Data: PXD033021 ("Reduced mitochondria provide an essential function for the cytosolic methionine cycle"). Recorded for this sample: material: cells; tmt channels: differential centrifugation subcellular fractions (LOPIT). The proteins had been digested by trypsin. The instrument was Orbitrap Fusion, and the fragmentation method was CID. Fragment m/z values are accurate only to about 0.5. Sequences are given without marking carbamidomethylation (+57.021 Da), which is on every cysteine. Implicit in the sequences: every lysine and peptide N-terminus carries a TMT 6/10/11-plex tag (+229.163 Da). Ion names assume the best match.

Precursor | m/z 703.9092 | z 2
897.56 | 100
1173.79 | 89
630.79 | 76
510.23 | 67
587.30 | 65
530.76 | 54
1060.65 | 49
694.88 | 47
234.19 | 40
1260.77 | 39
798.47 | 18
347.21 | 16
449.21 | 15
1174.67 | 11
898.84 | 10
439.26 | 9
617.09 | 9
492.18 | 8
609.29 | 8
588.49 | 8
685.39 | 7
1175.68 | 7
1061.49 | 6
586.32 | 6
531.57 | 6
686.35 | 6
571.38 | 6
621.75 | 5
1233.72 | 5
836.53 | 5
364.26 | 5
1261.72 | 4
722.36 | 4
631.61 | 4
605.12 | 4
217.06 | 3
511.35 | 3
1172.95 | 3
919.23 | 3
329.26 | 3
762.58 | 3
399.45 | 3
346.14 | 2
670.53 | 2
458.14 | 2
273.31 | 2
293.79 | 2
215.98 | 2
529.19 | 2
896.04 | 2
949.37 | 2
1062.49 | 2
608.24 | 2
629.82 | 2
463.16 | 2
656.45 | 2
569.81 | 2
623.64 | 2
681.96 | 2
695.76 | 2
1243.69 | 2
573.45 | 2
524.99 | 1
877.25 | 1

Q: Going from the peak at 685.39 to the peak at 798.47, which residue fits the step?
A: A difference of 113.08 is observed; it matches leucine or isoleucine (L/I), residue mass 113.08.

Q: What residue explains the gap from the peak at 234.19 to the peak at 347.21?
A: The gap equals 113.02 and corresponds to leucine or isoleucine (L/I), which has a residue mass of 113.08.

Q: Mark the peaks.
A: y2-NH3+ = 217.06; y2+ = 234.19; y3-H2O+ = 329.26; y3+ = 347.21; y4-H2O+ = 492.18; y4+ = 510.23; y4+ iso1 = 511.35; b3+ = 571.38; y5+ = 609.29; b4+ = 685.39; prec-H2O++ = 694.88; y6+ = 722.36; b5+ = 798.47; y7+ = 836.53; b6+ = 897.56; b7+ = 1060.65; b7+ iso1 = 1061.49; b8+ = 1173.79; b8+ iso1 = 1174.67; b9-NH3+ = 1243.69; b9+ = 1260.77; b9+ iso1 = 1261.72

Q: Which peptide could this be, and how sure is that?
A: DILNLVYLSQ
How sure: 99%
Close rivals: none in contention

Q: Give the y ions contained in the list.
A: y2, y3, y4, y5, y6 and y7.